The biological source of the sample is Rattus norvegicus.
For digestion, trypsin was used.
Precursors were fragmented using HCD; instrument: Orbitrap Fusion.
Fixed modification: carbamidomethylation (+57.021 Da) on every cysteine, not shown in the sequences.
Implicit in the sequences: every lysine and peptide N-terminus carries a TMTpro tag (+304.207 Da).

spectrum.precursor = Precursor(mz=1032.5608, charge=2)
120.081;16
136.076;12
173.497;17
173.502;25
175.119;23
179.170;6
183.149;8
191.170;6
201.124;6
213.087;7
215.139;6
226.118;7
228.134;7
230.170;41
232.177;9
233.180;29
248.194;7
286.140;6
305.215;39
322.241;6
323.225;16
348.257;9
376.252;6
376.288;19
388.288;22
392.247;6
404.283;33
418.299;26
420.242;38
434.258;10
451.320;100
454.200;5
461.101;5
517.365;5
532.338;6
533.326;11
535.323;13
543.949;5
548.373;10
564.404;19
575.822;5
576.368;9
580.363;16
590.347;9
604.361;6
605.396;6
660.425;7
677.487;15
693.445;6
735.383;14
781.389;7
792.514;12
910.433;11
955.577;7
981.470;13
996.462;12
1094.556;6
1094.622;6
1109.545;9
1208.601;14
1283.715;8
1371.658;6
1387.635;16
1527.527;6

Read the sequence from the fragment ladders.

Neutral precursor mass: 2063.107 Da, from m/z 1032.5608 at charge 2+.

y ladder from the C-terminus, baseline water + proton = 19.018:
y1 451.320: +432.302 = K(+304.21)
y2 564.404: +113.084 = L/I
y3 677.487: +113.083 = L/I
y4 792.514: +115.027 = D
y5 955.577: +163.063 = Y
The gap from the last y ion to the whole peptide (MH+) is 1108.54, which corresponds to a stretch that the mass alone does not identify

Series: b; read from: N-terminus; start: a proton (1.007):
b1 420.242: +419.235 = D with the terminal +304.21
b2 533.326: +113.084 = L/I
b4 735.383: +202.057 = a mass that would fit D + S
b6 996.462: +261.079 = a mass that would fit C(+57.02) + T, or M(+15.99) + N
b7 1109.545: +113.083 = L/I
b9 1387.635: +278.090 = a mass that would fit D + Y, or F + M, or M + M(+15.99)
Step from the final b ion to the whole peptide (MH+ - H2O): 658.47 = a stretch that the mass alone does not identify

That gives DL<202.057><261.079>LYDLLK; these steps do not settle the rest. Leu and Ile weigh the same, so both are written L.

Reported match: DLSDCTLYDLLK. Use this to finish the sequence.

202.057: SD, 202.059 by calculation
261.079: C[Carbamidomethyl]T, 261.078 by calculation
The peptide's calculated mass is 2063.111 Da.

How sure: 0.99
Matched peaks:
| m/z | ion |
|---|---|
| 451.320 | y(1) |
| 564.404 | y(2) |
| 677.487 | y(3) |
| 792.514 | y(4) |
| 955.577 | y(5) |
| 420.242 | b(1) |
| 533.326 | b(2) |
| 735.383 | b(4) |
| 996.462 | b(6) |
| 1109.545 | b(7) |
| 1387.635 | b(9) |
| 392.247 | a(1) |
| 136.076 | imm(Y) |
| 305.215 | tag ion |